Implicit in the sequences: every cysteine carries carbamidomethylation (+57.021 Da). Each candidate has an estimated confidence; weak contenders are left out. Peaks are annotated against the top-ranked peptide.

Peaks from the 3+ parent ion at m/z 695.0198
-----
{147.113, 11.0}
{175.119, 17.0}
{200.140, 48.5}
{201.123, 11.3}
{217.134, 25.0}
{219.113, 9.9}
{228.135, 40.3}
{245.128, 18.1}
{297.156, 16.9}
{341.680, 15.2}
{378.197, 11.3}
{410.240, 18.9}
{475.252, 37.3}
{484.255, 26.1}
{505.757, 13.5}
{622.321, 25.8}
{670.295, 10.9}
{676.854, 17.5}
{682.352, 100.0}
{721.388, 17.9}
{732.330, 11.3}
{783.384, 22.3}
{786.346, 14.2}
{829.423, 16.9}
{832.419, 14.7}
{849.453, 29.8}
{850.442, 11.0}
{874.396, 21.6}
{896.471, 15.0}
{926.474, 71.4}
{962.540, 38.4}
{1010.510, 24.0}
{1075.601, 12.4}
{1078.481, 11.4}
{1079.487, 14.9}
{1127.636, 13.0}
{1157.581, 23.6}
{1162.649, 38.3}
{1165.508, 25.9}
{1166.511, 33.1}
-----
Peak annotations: 175.119 = y1 +R; 484.255 = y4 +PPD; 682.352 = y6 +PT; 341.680 = y6^2+; 829.423 = y7 +F; 926.474 = y8 +P; 670.295 = b6; 783.384 = b7 +I; 896.471 = b8 +I; 1010.510 = b9 +N; 505.757 = b9^2+; 1157.581 = b10 +F
Best match: SM(ox)AIHNIINFPFPTPPDR
Confidence: 99%
PTMs: oxidation on M2; Monoisotopic mass: 2082.0357 Da; Precursor mass error: +0.9 ppm; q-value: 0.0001; Species: Saccharomyces cerevisiae; Order taken from the database: S1-N6, P13-T14, P15-D17

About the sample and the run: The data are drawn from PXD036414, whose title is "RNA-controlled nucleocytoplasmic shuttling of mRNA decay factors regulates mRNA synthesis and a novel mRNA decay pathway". Biological source: Saccharomyces cerevisiae. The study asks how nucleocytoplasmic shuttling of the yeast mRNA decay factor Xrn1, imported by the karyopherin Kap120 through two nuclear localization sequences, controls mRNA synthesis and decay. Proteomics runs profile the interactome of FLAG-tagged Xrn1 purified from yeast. The sample: treatment: anti-FLAG pull-down (bait Xrn1-FLAG); extract: SDS-PAGE in-gel tryptic digest. Enzymatic digestion was performed using trypsin. The instrument was Q Exactive, and the fragmentation method was HCD.